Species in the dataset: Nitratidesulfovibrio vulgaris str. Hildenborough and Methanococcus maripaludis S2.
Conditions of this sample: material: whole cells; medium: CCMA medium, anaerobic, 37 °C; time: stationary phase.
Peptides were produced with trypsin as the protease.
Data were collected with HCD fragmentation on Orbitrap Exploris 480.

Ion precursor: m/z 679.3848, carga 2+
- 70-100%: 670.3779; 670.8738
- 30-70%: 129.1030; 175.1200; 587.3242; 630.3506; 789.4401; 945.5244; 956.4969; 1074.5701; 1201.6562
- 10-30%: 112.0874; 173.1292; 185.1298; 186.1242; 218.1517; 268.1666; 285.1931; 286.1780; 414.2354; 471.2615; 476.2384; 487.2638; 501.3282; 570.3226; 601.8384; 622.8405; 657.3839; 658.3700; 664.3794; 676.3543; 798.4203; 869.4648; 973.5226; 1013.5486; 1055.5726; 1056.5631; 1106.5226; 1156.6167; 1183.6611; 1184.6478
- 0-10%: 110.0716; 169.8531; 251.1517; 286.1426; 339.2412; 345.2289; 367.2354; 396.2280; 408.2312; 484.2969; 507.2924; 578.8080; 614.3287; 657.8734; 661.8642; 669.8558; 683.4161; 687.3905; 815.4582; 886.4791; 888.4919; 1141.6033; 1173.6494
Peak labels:
175.1200 y1+
501.3282 y4+
687.3905 y6+
815.4582 y7+
408.2312 y7++
886.4791 y8+
973.5226 y9+
487.2638 y9++
1173.6494 y11+
587.3242 y11++
622.8405 y12++
185.1298 b2+
286.1780 b3+
1183.6611 b12+
484.2969 y4-NH3+
798.4203 y7-NH3+
869.4648 y8-NH3+
956.4969 y9-NH3+
1055.5726 y10-NH3+
1156.6167 y11-NH3+
578.8080 y11-NH3++
614.3287 y12-NH3++
268.1666 b3-H2O+
367.2354 b4-H2O+
670.3779 p-H2O++
670.8738 p-NH3++
112.0874 Imm-R-NH3
Candidates:
1) IATVSAQGELGRR (firm)
PTMs: none
Chemical formula: C56H100N20O19
Calculated mass: 1356.7474 Da
Error: +5.7 ppm
Intensity explained: 47%
Bonds covered: 9 of 12
Taxon: Nitratidesulfovibrio vulgaris
Precursor neutral mass: 1356.755 Da
Stretches of unproven order: G8-E9, L10-R12
Likely also present: VGKEGVITVEEAK, 2+, precursor 679.88. Ions: y2+ 218.1517, b3+ 285.1931, b4+ 414.2354, b5+ 471.2615, y4+ 476.2384, y6+ 676.3543, b7+ 683.4161, y7+ 789.4401, y9+ 945.5244, y10+ 1074.5701